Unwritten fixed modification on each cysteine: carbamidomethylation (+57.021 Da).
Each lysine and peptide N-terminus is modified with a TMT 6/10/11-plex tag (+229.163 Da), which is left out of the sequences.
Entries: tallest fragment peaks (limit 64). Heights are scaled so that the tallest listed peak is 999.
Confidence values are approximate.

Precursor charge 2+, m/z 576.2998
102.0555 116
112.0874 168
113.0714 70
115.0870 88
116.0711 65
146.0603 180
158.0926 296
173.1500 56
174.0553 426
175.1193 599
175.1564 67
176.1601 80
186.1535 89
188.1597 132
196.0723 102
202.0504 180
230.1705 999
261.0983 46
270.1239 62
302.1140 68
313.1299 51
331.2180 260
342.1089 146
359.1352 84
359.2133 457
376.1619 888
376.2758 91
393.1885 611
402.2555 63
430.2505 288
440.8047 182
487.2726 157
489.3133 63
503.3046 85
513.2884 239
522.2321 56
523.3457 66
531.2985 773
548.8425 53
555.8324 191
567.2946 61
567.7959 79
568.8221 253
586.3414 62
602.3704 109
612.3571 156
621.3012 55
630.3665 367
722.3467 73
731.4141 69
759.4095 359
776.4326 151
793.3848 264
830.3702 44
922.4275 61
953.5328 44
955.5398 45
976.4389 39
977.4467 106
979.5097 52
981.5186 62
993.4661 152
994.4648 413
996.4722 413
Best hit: EATVEW[Dioxidation]R
Posterior probability: 0.90
Formula: C47[13C]4H79N12[15N]O17
Calculated monoisotopic mass: 1150.5821 Da
Precursor mass error: +2.5 ppm
Bonds covered: 6 of 6
Source protein: Obscurin (Obscn, A2AAJ9)
Residues: 4421-4427
Residues the ladder does not order: none
Ion assignments:
102.0555 116 immonium E
112.0874 168 immonium R-NH3
113.0714 70 ?
115.0870 88 ?
116.0711 65 ?
146.0603 180 ?
158.0926 296 y1-NH3+
173.1500 56 ?
174.0553 426 ?
175.1193 599 y1+
175.1564 67 ?
176.1601 80 ?
186.1535 89 ?
188.1597 132 ?
196.0723 102 ?
202.0504 180 ?
230.1705 999 tag ion
261.0983 46 ?
270.1239 62 ?
302.1140 68 ?
313.1299 51 ?
331.2180 260 a1+
342.1089 146 ?
359.1352 84 ?
359.2133 457 b1+
376.1619 888 y2-NH3+
376.2758 91 ?
393.1885 611 y2+
402.2555 63 a2+
430.2505 288 b2+
440.8047 182 ?
487.2726 157 ?
489.3133 63 ?
503.3046 85 a3+
513.2884 239 b3-H2O+
522.2321 56 y3+
523.3457 66 ?
531.2985 773 b3+
548.8425 53 ?
555.8324 191 ?
567.2946 61 precursor-H2O++
567.7959 79 precursor-H2O++ isotope
568.8221 253 ?
586.3414 62 ?
602.3704 109 a4+
612.3571 156 b4-H2O+
621.3012 55 y4+
630.3665 367 b4+
722.3467 73 y5+
731.4141 69 a5+
759.4095 359 b5+
776.4326 151 ?
793.3848 264 y6+
830.3702 44 ?
922.4275 61 ?
953.5328 44 ?
955.5398 45 ?
976.4389 39 ?
977.4467 106 ?
979.5097 52 ?
981.5186 62 ?
993.4661 152 ?
994.4648 413 ?
996.4722 413 ?

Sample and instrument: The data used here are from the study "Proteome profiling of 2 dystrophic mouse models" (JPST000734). The sample material stems from Mus musculus. Sample details: strain: C57BL/6 background; material: tibialis anterior muscle; health: mixed: healthy and Duchenne muscular dystrophy models; time: 16 weeks of age; multiplexed genotypes: wild type, mdx, mdx52 (3 mice each); fraction: IEF fraction 45. Protease used: trypsin. Data were collected with HCD fragmentation on Q Exactive.